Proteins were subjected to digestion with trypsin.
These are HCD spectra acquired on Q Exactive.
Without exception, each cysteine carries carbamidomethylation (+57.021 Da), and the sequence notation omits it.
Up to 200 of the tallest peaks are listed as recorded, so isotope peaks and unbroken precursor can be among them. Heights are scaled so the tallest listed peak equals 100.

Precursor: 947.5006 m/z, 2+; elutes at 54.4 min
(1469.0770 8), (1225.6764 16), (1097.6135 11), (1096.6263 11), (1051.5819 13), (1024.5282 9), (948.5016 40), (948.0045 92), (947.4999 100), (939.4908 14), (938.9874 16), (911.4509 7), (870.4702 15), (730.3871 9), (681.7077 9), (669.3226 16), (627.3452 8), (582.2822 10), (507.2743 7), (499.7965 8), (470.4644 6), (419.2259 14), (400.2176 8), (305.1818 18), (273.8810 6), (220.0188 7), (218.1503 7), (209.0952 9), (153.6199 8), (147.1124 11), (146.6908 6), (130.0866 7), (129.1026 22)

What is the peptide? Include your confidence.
{"IVREEKDLLESYNSAK": "99%"}

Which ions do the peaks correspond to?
{"147.1124": "y1", "218.1503": "y2", "305.1818": "y3", "419.2259": "y4", "582.2822": "y5", "669.3226": "y6", "911.4509": "y8", "1024.5282": "y9", "627.3452": "b5", "870.4702": "b7", "1096.6263": "b9", "1225.6764": "b10", "129.1026": "y1-H2O", "130.0866": "y1-NH3", "938.9874": "precursor-NH3(2+)", "947.4999": "precursor(2+)", "939.4908": "precursor-NH3(2+) M+1", "948.0045": "precursor(2+) M+1", "948.5016": "precursor(2+) M+2"}

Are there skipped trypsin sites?
2; cleavage was missed after R3 and K6.

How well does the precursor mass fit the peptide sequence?
Theoretical m/z = 947.4995, thus error = +1.2 ppm.

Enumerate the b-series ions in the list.
b5, b7, b9 and b10.